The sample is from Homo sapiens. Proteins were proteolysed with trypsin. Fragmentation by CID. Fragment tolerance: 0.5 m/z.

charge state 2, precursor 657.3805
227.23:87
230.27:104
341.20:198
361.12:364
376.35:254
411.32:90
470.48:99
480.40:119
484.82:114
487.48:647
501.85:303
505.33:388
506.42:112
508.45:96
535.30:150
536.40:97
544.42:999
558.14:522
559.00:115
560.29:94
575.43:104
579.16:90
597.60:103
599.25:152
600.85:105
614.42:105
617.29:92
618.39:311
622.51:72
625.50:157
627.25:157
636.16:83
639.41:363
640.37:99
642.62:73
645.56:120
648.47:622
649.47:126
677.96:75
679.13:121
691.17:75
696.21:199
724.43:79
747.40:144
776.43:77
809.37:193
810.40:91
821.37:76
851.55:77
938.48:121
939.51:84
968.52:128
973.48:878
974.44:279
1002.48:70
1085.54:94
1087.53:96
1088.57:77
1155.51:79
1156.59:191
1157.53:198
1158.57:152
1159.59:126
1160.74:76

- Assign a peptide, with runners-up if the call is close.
  1) ILNPEEIEK[+229.1629] | almost certain, 99%

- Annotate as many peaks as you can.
  376.35 -> y1 | 505.33 -> y2 | 618.39 -> y3 | 747.40 -> y4 | 973.48 -> y6 | 487.48 -> y6^2+ | 1087.53 -> y7 | 544.42 -> y7^2+ | 600.85 -> y8^2+ | 227.23 -> b2 | 341.20 -> b3 | 696.21 -> b6 | 809.37 -> b7 | 938.48 -> b8 | 648.47 -> precursor-H2O^2+ | 506.42 -> y2 isotope | 810.40 -> b7 isotope | 939.51 -> b8 isotope | 974.44 -> y6 isotope | 1088.57 -> y7 isotope

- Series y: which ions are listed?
  y1, y2, y3, y4, y6, y7 and y8.

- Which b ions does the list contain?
  b2, b3, b6, b7 and b8.

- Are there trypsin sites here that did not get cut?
  There are none.

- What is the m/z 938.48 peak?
  The ion at m/z 938.48 is b8, corresponding to the first 8 residues (ILNPEEIE), charge 1+.